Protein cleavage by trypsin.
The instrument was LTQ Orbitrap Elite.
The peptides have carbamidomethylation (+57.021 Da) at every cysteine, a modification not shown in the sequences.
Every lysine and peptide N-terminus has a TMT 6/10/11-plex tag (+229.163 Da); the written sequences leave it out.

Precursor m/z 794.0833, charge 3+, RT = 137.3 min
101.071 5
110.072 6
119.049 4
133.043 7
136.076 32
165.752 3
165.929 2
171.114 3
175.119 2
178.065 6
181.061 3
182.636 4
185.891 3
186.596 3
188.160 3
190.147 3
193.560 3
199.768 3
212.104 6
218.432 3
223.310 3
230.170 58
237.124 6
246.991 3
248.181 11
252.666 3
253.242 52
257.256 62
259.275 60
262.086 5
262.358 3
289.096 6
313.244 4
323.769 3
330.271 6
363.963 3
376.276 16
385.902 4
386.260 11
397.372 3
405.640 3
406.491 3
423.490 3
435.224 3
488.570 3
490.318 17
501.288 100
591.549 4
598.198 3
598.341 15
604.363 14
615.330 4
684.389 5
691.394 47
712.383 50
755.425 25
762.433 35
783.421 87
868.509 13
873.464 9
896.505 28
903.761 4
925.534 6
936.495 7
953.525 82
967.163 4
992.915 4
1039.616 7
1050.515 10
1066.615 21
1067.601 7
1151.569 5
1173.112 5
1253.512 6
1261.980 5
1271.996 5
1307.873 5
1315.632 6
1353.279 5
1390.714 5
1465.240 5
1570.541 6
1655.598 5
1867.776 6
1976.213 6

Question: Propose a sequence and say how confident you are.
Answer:
1. GVDPNALGLYTCQASNNK (99%)

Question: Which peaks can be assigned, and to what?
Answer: 101.071 imm. Q, 133.043 imm. C(cam), 136.076 imm. Y, 171.114 internal-LG, 212.104 internal-PN, 230.170 tag ion, 262.086 internal-TC, 289.096 internal-CQ, 376.276 y(1), 386.260 b(2), 435.224 internal-GLYT, 490.318 y(2), 501.288 b(3), 598.341 b(4), 604.363 y(3), 684.389 a(5), 691.394 y(4), 712.383 b(5), 755.425 a(6), 762.433 y(5), 783.421 b(6), 868.509 a(7), 873.464 y(6)-NH3, 896.505 b(7), 925.534 a(8), 936.495 b(8)-NH3, 953.525 b(8), 1050.515 y(7), 1066.615 b(9), 1151.569 y(8)

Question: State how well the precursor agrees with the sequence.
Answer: m/z calculated: 794.0826. Resulting error: +0.9 ppm.

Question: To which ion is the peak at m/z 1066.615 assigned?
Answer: Peak at m/z 1066.615, assigned b(9): the first 9 residues (GVDPNALGL), charge 1+.

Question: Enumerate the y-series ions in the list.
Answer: y1, y2, y3, y4, y5, y7 and y8.